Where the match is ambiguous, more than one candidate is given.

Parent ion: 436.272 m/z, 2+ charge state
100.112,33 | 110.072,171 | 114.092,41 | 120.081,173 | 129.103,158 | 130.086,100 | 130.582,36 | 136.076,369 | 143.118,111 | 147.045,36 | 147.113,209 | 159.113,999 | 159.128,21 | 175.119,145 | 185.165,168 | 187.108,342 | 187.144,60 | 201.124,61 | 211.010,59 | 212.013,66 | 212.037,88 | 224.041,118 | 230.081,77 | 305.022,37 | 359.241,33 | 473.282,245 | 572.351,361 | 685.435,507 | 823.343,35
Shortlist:
* SVIVNALR, 0.99
Elemental formula: C38H70N12O11 | Intensity explained: 54% | Bonds covered: 5 of 7 | Protein: Global transcriptional regulator CodY (codY, P39779) | Precursor neutral mass: 870.529 Da
Fragment assignments:
a2	159.113
y1	175.119
b2	187.108
y3	359.241
y4	473.282
y5	572.351
y6	685.435

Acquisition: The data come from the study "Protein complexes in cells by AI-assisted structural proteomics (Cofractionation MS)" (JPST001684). Sample from Bacillus subtilis subsp. subtilis str. 168. The proteins had been digested by trypsin. These spectra were measured on Q Exactive.